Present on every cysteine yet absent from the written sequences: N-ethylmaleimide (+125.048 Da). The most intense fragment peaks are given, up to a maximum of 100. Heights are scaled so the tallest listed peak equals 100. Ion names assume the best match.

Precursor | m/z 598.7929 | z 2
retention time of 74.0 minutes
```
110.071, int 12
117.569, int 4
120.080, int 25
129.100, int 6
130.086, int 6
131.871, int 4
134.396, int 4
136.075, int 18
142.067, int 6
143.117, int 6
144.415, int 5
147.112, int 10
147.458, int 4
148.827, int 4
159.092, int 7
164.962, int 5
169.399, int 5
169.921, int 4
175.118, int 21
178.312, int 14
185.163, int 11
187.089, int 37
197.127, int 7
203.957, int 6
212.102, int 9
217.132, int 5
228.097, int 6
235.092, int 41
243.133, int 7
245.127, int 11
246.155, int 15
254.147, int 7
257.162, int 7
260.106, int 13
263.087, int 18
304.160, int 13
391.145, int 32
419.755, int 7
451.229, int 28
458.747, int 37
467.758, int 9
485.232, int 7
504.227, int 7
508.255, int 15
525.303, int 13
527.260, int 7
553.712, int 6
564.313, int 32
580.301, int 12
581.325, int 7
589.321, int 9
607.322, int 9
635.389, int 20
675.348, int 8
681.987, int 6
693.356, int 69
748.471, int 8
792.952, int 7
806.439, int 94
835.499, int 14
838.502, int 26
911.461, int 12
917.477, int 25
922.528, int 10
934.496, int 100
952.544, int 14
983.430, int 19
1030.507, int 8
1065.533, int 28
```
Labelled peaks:
y1 +R: 175.118
y2 +E: 304.160
y3 +F: 451.229
y4 +L: 564.313
y5 +E: 693.356
y6 +L: 806.439
y7 +Q: 934.496
y7 2+: 467.758
y8 +M: 1065.533
b2 +MM: 263.087
b3 +Q: 391.145
b4 +L: 504.227
y5-H2O: 675.348
y7-NH3: 917.477
y7-H2O 2+: 458.747
a2: 235.092
internal-LE: 243.133
internal-MQ: 260.106
immonium F: 120.080
ID: MMQLELFER (confidence 99%)
Modifications: none
Monoisotopic mass: 1195.5730 Da
Share of listed intensity explained: 56%
Bonds covered: 8 of 8
Neutral mass: 1195.571 Da
Termini: one end was not made by the enzyme

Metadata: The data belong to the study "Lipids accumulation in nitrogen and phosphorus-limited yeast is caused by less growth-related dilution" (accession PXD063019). Species in the dataset: Yarrowia lipolytica and Rhodotorula toruloides. Digested with trypsin. The data were collected using HCD fragmentation.